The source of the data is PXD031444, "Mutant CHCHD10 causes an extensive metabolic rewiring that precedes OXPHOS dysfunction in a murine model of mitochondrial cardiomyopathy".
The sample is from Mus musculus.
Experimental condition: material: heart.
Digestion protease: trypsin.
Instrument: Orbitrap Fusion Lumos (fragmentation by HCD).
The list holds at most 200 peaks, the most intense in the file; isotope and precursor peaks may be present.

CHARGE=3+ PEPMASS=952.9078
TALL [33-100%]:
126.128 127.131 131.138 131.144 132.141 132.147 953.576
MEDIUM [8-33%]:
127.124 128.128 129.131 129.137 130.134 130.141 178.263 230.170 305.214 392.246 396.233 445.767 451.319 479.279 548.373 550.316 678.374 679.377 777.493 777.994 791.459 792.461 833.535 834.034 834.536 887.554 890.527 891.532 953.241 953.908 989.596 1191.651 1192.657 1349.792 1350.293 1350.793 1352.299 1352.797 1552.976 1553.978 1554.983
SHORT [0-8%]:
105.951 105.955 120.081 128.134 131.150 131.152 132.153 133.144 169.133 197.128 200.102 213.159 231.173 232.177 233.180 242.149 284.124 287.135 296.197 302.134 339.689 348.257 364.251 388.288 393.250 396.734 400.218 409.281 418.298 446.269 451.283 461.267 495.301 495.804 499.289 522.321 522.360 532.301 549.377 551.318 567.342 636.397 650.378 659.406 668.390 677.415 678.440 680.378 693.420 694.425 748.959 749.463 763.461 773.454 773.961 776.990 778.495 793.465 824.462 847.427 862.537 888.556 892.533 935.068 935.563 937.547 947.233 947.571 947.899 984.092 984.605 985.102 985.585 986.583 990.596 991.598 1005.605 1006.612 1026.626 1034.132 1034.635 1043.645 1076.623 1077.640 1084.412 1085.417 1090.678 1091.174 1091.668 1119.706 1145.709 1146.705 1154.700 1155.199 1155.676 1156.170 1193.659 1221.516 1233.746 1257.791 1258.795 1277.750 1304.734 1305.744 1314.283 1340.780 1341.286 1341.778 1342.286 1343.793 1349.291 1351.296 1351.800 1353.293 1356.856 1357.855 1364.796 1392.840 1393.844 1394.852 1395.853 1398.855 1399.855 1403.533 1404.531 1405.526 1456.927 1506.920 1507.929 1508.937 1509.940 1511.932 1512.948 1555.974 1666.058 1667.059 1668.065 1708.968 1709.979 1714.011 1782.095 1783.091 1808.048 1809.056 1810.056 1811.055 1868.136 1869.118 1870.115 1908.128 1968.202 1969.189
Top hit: [+304.2071]-SSAQLVVSDIPVVLTRPLEPK[+304.2071]
ID confidence: 0.99
Next best: nothing close
Elemental formula: C117[13C]14H224N28[15N]4O37
Calculated mass: 2855.6981 Da
Mass error: +1.2 ppm
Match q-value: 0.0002
Protein: Obscurin (Obscn, A2AAJ9)
Residues: 2890-2910
Precursor neutral mass: 2855.702 Da
Order taken from the database: P11-V12, L14-T15, P17-L18
Fragment assignments:
131.14  reporter ion
132.14  reporter ion
131.14  reporter ion
132.15  reporter ion
127.13  reporter ion
126.13  reporter ion
678.37  b4
1553.98  y11 isotope
791.46  b5
548.37  y2
128.13  reporter ion
890.53  b6
130.13  reporter ion
130.14  reporter ion
792.46  b5 isotope
129.14  reporter ion
129.13  reporter ion
891.53  b6 isotope
1552.98  y11
834.03  y12++ isotope
1554.98  y11 2nd isotope
550.32  b3
679.38  b4 isotope
1192.66  b9 isotope
1191.65  b9
392.25  b1
127.12  reporter ion
989.60  b7
834.54  y12++ 2nd isotope
479.28  b2
451.32  y1
305.21  cleaved tag
887.55  y5
833.54  y12++
990.60  b7 isotope
549.38  y2 isotope
128.13  reporter ion
776.99  y11++
1305.74  b10 isotope
1193.66  b9 2nd isotope
888.56  y5 isotope
892.53  b6 2nd isotope
1304.73  b10
650.38  a4
197.13  internal PV
551.32  b3 isotope
1258.80  y8 isotope
1257.79  y8
763.46  a5
131.15  reporter ion
793.47  b5 2nd isotope
296.20  internal PVV
1666.06  y12
1357.86  y9 isotope
532.30  b3-H2O
133.14  reporter ion
302.13  internal VSD
213.16  internal LV
364.25  a1
1555.97  y11 3rd isotope
677.42  y3
461.27  b2-H2O
1076.62  b8
991.60  b7 2nd isotope
132.15  reporter ion
393.25  b1 isotope
287.14  internal SAQ
1026.63  y6-NH3
284.12  internal VSD-H2O
400.22  internal SAQL
985.59  b16++
169.13  internal PV-CO
1043.65  y6
451.28  a2
773.45  b5-H2O
1356.86  y9
947.23  p-NH3+++
680.38  b4 2nd isotope
409.28  internal IPVV
242.15  internal QL
862.54  a6
200.10  internal AQ
984.09  y15++
659.41  y3-H2O